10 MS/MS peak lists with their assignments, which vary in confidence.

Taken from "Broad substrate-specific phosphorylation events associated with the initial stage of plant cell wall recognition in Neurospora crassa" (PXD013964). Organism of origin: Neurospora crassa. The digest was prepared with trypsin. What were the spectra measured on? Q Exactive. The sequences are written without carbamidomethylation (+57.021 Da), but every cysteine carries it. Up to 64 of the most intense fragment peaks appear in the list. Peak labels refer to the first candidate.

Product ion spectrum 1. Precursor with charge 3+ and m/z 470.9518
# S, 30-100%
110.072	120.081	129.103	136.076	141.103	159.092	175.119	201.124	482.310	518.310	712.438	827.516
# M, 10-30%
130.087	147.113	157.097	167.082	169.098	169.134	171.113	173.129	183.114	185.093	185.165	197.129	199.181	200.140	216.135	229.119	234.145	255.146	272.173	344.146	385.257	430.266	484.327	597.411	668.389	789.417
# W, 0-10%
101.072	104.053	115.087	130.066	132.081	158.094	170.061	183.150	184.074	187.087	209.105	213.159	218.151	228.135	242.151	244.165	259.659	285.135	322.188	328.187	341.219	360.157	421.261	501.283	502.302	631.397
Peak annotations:
y(1)+: 175.12
y(2)+: 322.19
y(3)+: 421.26
y(4)+: 518.31
y(4)++: 259.66
y(5)+: 631.40
y(7)+: 827.52
b(2)+: 169.10
y(1)-NH3+: 158.09
y(4)-NH3+: 501.28
a(2)+: 141.10
a(3)+: 228.14
F immonium: 120.08
Candidate: APSLSKPVLPVFR
Posterior probability: 0.99

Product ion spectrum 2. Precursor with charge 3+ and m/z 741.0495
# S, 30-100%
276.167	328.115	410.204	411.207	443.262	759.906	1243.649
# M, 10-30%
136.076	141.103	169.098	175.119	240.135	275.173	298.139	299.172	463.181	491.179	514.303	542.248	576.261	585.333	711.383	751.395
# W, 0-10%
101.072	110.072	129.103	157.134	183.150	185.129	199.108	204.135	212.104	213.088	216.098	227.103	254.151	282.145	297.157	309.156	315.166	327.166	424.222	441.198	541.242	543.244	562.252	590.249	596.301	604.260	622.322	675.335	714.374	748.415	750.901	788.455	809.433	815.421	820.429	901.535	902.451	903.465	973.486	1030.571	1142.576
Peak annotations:
y(1)+: 175.12
y(2)+: 276.17
y(13)++: 711.38
y(14)++: 759.91
y(15)++: 809.43
b(4)+: 441.20
b(5)+: 604.26
b(18)++: 973.49
y(14)-H2O++: 750.90
y(14)-NH3++: 751.40
a(2)+: 183.15
internal-PPS: 282.15
internal-PTQ-H2O: 309.16
internal-PTQ: 327.17
internal-PDD: 328.12
internal-QPPS: 410.20
internal-PPTQ: 424.22
internal-PDDY: 491.18
internal-PDDYV: 590.25
Q immonium: 101.07
Y immonium: 136.08
Candidate: LPDDYVPPTQPPSARPVDTR
Posterior probability: 0.90

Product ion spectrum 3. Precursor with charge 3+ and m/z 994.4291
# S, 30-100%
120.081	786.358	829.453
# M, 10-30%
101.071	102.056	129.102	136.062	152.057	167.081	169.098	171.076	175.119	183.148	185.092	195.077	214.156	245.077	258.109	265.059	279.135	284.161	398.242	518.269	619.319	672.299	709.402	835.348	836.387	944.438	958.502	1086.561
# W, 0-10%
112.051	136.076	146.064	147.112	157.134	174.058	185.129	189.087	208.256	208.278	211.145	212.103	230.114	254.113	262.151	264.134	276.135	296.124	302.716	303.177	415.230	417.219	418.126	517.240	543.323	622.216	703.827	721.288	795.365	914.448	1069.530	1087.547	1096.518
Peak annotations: nothing assigned
Candidate: no reliable match

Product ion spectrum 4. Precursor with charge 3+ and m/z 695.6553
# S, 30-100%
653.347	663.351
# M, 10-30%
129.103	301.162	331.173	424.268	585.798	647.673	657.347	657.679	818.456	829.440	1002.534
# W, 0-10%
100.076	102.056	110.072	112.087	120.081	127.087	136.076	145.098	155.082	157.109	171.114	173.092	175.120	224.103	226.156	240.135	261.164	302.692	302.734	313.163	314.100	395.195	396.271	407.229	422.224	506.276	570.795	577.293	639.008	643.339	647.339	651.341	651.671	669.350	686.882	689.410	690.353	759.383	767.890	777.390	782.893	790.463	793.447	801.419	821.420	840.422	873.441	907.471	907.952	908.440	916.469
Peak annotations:
y(1)+: 175.12
y(4)+: 506.28
y(6)+: 690.35
y(7)+: 777.39
y(9)+: 1002.53
y(12)++: 686.88
y(15)++: 873.44
b(2)+: 173.09
y(1)-H2O+: 157.11
y(7)-H2O+: 759.38
y(16)-H3PO4++: 907.95
b(2)-H2O+: 155.08
a(2)+: 145.10
E immonium: 102.06
R-NH3 immonium: 112.09
F immonium: 120.08
Candidate: ATS(+79.97)DEEIEKPKSPSPFSR
Posterior probability: 0.90

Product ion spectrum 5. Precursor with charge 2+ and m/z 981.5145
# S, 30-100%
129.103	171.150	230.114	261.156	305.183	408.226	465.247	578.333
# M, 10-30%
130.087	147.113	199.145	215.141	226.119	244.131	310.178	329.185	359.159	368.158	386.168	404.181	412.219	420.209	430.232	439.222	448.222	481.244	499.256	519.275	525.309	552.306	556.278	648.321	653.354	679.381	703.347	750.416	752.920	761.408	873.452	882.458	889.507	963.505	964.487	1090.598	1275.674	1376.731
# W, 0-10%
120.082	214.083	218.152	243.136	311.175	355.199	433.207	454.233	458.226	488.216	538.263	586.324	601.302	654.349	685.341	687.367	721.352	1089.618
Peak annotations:
y(1)+: 147.11
y(2)+: 218.15
y(3)+: 305.18
y(4)+: 420.21
y(5)+: 519.28
y(6)+: 648.32
y(7)+: 761.41
y(8)+: 889.51
y(10)+: 1089.62
y(12)+: 1275.67
y(13)+: 1376.73
y(14)++: 752.92
y(17)++: 882.46
b(2)+: 199.15
b(5)+: 458.23
b(6)+: 586.32
b(7)+: 687.37
y(1)-H2O+: 129.10
y(1)-NH3+: 130.09
y(17)-H2O++: 873.45
a(2)+: 171.15
a(5)+: 430.23
internal-VSG-H2O: 226.12
internal-VSG: 244.13
internal-VSGD: 359.16
Candidate: VVSGDKTGETVKLEVDSAK
Posterior probability: 0.90

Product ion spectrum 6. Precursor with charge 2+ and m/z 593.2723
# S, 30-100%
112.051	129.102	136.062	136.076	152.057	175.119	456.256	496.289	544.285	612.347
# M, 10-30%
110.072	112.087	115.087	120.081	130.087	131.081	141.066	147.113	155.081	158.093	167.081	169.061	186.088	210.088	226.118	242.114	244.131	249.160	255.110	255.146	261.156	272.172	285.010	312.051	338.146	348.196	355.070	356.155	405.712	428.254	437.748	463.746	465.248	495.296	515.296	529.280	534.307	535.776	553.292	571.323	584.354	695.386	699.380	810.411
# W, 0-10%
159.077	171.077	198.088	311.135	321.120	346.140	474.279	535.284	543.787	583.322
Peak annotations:
y(1)+: 175.12
y(4)+: 456.26
y(5)+: 584.35
y(6)+: 699.38
b(2)+: 159.08
y(1)-NH3+: 158.09
y(8)-H3PO4++: 465.25
b(2)-H2O+: 141.07
b(3)-H3PO4+: 242.11
a(2)+: 131.08
p-H3PO4++: 544.29
R-NH3 immonium: 112.09
F immonium: 120.08
Candidate: SAT(+79.97)FDKPPSR
Posterior probability: 0.85

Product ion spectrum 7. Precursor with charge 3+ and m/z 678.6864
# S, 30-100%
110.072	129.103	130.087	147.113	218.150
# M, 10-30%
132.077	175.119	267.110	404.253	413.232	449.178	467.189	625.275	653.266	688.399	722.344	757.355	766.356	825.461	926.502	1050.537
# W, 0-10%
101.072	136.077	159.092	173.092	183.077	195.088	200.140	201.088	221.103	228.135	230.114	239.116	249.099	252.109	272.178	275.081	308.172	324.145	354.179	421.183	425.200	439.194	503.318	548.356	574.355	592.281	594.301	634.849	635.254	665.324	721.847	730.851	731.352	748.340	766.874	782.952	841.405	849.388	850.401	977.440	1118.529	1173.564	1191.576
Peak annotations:
y(1)+: 147.11
y(2)+: 218.15
y(4)+: 404.25
y(5)+: 503.32
y(6)+: 574.36
y(7)+: 688.40
y(8)+: 825.46
y(8)++: 413.23
y(9)+: 926.50
y(12)++: 634.85
b(2)+: 201.09
b(4)+: 467.19
b(5)+: 653.27
b(6)+: 766.36
b(12)++: 730.85
y(1)-H2O+: 129.10
y(1)-NH3+: 130.09
y(2)-H2O+: 200.14
b(2)-H2O+: 183.08
b(4)-H2O+: 449.18
b(5)-H2O+: 635.25
b(6)-H2O+: 748.34
b(7)-H2O+: 849.39
b(7)-H2O++: 425.20
b(8)-H2O+: 977.44
b(10)-H2O+: 1191.58
b(11)-NH3++: 665.32
b(12)-H2O++: 721.85
b(12)-NH3++: 722.34
b(13)-H2O++: 757.36
a(2)+: 173.09
a(4)+: 439.19
a(5)+: 625.28
internal-TH-H2O: 221.10
internal-TQ: 230.11
internal-TH: 239.12
internal-EH-H2O: 249.10
internal-HN: 252.11
internal-EH: 267.11
internal-HW: 324.15
Q immonium: 101.07
H immonium: 110.07
W immonium: 159.09
b(12)++ M+1: 731.35
Candidate: EAEHWLTQLTHNAVSVAK
Posterior probability: 0.99

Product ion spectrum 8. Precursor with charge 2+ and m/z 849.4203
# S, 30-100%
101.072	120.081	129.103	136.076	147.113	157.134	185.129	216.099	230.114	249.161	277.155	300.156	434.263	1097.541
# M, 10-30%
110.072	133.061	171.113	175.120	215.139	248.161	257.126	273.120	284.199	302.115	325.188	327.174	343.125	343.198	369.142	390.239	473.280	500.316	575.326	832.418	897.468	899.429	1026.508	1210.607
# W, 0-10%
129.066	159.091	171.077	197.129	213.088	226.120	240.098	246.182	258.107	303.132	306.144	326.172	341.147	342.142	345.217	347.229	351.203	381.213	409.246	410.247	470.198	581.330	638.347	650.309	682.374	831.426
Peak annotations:
y(1)+: 147.11
y(2)+: 248.16
y(3)+: 347.23
y(4)+: 434.26
y(5)+: 581.33
y(6)+: 682.37
y(8)+: 897.47
y(9)+: 1026.51
y(10)+: 1097.54
b(2)+: 216.10
b(3)+: 303.13
y(1)-H2O+: 129.10
b(4)-H2O+: 342.14
b(4)-NH3+: 343.13
b(5)-H2O+: 470.20
internal-SGQ: 273.12
Q immonium: 101.07
F immonium: 120.08
Candidate: TNSGQLAESQTFSVTK
Posterior probability: 0.99

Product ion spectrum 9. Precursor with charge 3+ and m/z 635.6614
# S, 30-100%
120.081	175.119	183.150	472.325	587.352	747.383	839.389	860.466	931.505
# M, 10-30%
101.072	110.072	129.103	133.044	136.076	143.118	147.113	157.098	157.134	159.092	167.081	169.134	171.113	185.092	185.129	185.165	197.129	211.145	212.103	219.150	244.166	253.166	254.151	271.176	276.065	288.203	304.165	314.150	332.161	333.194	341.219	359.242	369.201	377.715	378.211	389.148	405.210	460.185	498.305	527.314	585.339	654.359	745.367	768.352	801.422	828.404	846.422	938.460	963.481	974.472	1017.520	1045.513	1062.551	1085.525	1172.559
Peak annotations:
y(1)+: 175.12
y(2)+: 288.20
y(3)+: 359.24
y(4)+: 472.33
y(5)+: 587.35
y(6)+: 747.38
y(7)+: 860.47
y(8)+: 931.51
b(4)+: 498.31
b(5)+: 585.34
b(6)+: 745.37
b(7)+: 846.42
b(8)+: 974.47
b(9)+: 1045.51
y(2)-NH3+: 271.18
b(2)-NH3+: 253.17
b(7)-H2O+: 828.40
a(9)+: 1017.52
internal-ICD: 389.15
internal-AICD: 460.19
Q immonium: 101.07
C(cam) immonium: 133.04
Candidate: LRVESCTQAICDLALR
Posterior probability: 0.99

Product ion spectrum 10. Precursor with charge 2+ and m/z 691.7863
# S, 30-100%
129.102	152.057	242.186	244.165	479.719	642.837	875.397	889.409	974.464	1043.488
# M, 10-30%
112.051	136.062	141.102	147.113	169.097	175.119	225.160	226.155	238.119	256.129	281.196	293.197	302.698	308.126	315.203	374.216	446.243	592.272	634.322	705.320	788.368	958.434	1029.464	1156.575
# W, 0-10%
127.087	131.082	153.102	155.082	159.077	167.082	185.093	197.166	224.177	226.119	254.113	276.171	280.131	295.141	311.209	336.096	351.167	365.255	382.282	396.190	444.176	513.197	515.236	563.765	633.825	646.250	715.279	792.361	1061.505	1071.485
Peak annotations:
y(1)+: 147.11
y(2)+: 244.17
y(3)+: 315.20
y(4)+: 446.24
y(7)+: 705.32
y(8)+: 792.36
y(9)+: 889.41
b(2)+: 159.08
b(3)+: 256.13
y(1)-H2O+: 129.10
y(2)-H2O+: 226.16
y(10)-H3PO4+: 958.43
y(10)-H3PO4++: 479.72
y(11)-H3PO4+: 1029.46
y(11)-H3PO4++: 515.24
y(12)-H3PO4++: 563.77
y(13)-H3PO4++: 592.27
b(3)-H2O+: 238.12
b(5)-H3PO4+: 396.19
a(2)+: 131.08
internal-GPA: 226.12
internal-PAS(+79.97): 336.10
internal-PSGSD: 444.18
Candidate: TGPAS(+79.97)PSGSDMAPK
Posterior probability: 0.99